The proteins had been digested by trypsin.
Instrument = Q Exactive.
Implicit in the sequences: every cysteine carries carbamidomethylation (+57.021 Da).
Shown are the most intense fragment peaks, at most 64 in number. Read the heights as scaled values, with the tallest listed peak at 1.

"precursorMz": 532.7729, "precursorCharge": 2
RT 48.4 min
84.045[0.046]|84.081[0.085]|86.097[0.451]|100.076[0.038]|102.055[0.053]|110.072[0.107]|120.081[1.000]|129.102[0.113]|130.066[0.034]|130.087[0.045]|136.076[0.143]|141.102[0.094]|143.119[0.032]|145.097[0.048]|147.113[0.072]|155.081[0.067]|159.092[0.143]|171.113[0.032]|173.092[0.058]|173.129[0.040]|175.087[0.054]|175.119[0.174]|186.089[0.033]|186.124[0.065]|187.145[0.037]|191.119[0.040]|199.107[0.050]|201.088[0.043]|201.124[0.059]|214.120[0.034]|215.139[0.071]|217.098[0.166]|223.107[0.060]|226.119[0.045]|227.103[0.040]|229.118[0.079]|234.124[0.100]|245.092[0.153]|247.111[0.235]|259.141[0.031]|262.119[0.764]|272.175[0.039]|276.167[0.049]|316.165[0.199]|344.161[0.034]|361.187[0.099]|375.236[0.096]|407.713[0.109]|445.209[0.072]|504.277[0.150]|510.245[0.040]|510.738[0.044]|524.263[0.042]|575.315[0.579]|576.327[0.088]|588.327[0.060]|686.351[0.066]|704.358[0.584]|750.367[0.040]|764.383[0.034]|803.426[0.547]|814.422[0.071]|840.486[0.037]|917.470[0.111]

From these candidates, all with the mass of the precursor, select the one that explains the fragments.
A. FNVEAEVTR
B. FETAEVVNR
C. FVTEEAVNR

Best fit: A

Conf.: confident
Ion assignments:
imm(E-H2O) 84.05
imm(E) 102.06
imm(F) 120.08
EA-CO internal 173.09
VT-CO internal 173.13
y1 175.12
NV-CO internal 186.12
EA internal 201.09
VT internal 201.12
NV internal 214.12
VE internal 229.12
a2 234.12
b2-NH3 245.09
y2-NH3 259.14
b2 262.12
y2 276.17
b3-NH3 344.16
b3 361.19
y3 375.24
y4 504.28
precursor-NH3^2+ 524.26
y5 575.32
y6-H2O 686.35
y6 704.36
y7 803.43
y8 917.47